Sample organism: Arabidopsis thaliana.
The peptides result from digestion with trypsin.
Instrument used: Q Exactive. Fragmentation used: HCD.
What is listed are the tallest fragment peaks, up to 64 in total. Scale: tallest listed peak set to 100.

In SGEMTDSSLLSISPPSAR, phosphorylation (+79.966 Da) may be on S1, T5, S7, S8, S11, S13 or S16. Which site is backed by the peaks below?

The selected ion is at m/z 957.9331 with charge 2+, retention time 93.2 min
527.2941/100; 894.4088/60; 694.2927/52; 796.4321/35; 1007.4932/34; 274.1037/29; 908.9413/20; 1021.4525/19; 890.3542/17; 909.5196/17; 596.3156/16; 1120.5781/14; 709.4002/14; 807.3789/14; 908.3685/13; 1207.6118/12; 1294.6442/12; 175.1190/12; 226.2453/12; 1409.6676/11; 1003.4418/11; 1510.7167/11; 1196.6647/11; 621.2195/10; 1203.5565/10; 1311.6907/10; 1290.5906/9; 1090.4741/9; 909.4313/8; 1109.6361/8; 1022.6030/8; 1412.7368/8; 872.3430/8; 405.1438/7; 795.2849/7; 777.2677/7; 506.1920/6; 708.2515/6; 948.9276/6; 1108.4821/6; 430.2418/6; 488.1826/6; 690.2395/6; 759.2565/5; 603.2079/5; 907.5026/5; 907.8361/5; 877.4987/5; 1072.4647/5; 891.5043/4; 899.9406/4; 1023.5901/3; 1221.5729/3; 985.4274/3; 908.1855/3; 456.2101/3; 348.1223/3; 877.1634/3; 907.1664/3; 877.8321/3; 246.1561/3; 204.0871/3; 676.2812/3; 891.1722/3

The peptide is SGEMTDSSLLSIS(+79.97)PPSAR, with the modification on S13. There is a fit between y6 at 694.2927, y7 at 807.3789 and b11 at 1108.4821 and S13, and none between y6 at 694.2927, y7 at 807.3789 and b11 at 1108.4821 and S11. The signal assigned to y4 at 430.2418 and y5 at 527.2941 is compatible with S13 and not with S16. The fragment evidence, y6 at 694.2927, y8 at 894.4088 and y9 at 1007.4932, agrees with S13 but not with S8.

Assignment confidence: confident
Ions assigned:
175.12  y1
246.16  y2
274.10  b3
348.12  int(MTD)
405.14  b4
430.24  y4
488.18  b5-H2O
506.19  b5
527.29  y5
596.32  y6-H3PO4
603.21  b6-H2O
621.22  b6
676.28  y6-H2O
690.24  b7-H2O
694.29  y6
708.25  b7
709.40  y7-H3PO4
777.27  b8-H2O
795.28  b8
796.43  y8-H3PO4
807.38  y7
890.35  b9-H2O
894.41  y8
908.37  b9
908.94  prec-H3PO4(2+)
909.52  y9-H3PO4
948.93  prec-H2O(2+)
1003.44  b10-H2O
1007.49  y9
1021.45  b10
1022.60  y10-H3PO4
1090.47  b11-H2O
1108.48  b11
1109.64  y11-H3PO4
1120.58  y10
1196.66  y12-H3PO4
1203.56  b12-H2O
1207.61  y11
1221.57  b12
1290.59  b13-H3PO4
1294.64  y12
1311.69  y13-H3PO4
1409.67  y13
1412.74  y14-H3PO4
1510.72  y14